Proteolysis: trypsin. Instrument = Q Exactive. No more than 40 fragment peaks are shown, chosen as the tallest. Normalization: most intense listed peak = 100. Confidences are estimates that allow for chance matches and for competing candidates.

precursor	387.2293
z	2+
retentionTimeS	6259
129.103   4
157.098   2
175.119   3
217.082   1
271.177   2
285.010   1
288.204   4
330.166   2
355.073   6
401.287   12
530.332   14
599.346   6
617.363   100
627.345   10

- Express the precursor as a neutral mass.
  772.444 Da, found by subtracting 1.00728 from the m/z and multiplying the difference by 2.

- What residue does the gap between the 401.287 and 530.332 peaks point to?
  The gap equals 129.045 and corresponds to glutamate (E), which has a residue mass of 129.043.

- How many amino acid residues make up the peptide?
  Residues: 7.

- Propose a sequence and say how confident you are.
  GVSELLR
Assignment confidence: 0.99
Could also be: none found

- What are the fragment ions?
  y1 175.12, y2 288.20, y3 401.29, y4 530.33, y5 617.36, b2 157.10, b6 599.35, y2-NH3 271.18, a2 129.10, internal SE 217.08, internal SEL 330.17

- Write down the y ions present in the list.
  y1, y2, y3, y4 and y5.

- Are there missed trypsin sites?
  None were missed.

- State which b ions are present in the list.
  b2 and b6.

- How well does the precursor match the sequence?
  Compared with the calculated m/z (387.2294), the error amounts to -0.3 ppm.